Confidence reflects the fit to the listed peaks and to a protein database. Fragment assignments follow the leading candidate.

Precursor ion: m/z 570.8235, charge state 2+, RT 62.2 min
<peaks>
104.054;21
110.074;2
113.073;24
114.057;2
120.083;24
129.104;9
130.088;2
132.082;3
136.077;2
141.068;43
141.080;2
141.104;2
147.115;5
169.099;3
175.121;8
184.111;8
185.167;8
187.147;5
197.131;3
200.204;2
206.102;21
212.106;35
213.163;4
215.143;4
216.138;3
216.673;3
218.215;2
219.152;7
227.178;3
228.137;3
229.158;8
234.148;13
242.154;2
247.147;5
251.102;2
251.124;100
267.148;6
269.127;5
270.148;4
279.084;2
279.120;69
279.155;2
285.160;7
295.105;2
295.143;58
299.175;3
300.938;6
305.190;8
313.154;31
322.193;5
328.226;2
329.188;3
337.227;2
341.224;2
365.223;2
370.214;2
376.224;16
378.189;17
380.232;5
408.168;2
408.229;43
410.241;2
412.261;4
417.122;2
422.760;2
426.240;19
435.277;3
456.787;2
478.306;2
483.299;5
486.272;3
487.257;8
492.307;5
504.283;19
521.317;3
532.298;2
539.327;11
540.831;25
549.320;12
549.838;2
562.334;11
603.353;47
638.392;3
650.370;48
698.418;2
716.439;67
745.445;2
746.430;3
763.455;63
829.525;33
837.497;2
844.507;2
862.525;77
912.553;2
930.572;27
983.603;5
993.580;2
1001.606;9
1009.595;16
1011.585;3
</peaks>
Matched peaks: [(175.121, "y1"), (322.193, "y2"), (435.277, "y3"), (549.320, "y4"), (650.370, "y5"), (763.455, "y6"), (862.525, "y7"), (1009.595, "y8"), (279.120, "b2"), (378.189, "b3"), (532.298, "y4-NH3"), (745.445, "y6-H2O"), (746.430, "y6-NH3"), (844.507, "y7-H2O"), (422.760, "y7-H2O^2+"), (251.124, "a2"), (329.188, "internal LTN"), (104.054, "Imm-M"), (120.083, "Imm-F")]
Putative peptide: MFVLTNIFR, 99%
Modified residues: none
Molecular formula: C54H85N13O12S
Theoretical neutral mass: 1139.6161 Da
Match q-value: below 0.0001
Residues whose order the peaks leave open: none

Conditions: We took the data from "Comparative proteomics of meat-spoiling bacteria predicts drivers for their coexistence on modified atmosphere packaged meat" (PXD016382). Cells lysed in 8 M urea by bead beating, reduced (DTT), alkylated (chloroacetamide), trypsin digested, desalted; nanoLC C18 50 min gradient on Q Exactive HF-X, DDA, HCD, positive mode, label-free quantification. Sample conditions: material: bacterial cells; medium: meat simulation medium; time: exponential growth phase. Enzymatic digestion was performed using trypsin. Instrument: Q Exactive HF-X (fragmentation by HCD).